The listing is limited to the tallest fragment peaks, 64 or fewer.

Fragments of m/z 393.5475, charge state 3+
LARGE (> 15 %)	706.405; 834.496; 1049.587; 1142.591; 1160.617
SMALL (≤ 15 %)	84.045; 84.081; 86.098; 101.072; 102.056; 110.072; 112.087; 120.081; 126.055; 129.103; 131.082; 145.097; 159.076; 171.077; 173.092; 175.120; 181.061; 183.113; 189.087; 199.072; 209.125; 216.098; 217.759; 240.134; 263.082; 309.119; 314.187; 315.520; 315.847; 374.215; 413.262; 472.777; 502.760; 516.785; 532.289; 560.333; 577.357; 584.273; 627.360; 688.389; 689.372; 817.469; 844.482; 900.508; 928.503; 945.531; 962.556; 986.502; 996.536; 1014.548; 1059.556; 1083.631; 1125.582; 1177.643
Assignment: ESQKEFVRR (prob. 99%)
Elemental formula: C50H83N17O16
Theoretical neutral mass: 1177.6204 Da
Precursor error: +0.3 ppm
Share of listed intensity explained: 45%
Bonds covered: 6 of 8
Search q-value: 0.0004
Neutral mass: 1177.621 Da
Stretches of unproven order: F6-R8
Peak labels: 175.120 y1; 577.357 y4; 706.405 y5; 834.496 y6; 962.556 y7; 1049.587 y8; 502.760 b8^2; 413.262 y3-NH3; 560.333 y4-NH3; 688.389 y5-H2O; 689.372 y5-NH3; 817.469 y6-NH3; 945.531 y7-NH3; 472.777 y7-H2O^2; 516.785 y8-NH3^2; 199.072 b2-H2O; 584.273 b5-H2O; 986.502 b8-H2O; 102.056 a1; 189.087 a2; 216.098 SQ internal; 532.289 EFVR internal; 84.045 Imm-E-H2O; 84.081 Imm-K-NH3; 101.072 Imm-Q; 112.087 Imm-R-NH3; 120.081 Imm-F

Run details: The sample material stems from Homo sapiens. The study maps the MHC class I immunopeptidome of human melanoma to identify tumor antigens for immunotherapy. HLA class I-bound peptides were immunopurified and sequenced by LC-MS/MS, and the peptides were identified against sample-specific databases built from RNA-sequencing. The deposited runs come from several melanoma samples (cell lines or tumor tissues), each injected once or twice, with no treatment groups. Conditions of this sample: extract: MHC class I immunoprecipitated peptides. Enzyme: none (no digestion step). Measurements were performed with orbitrap as the instrument.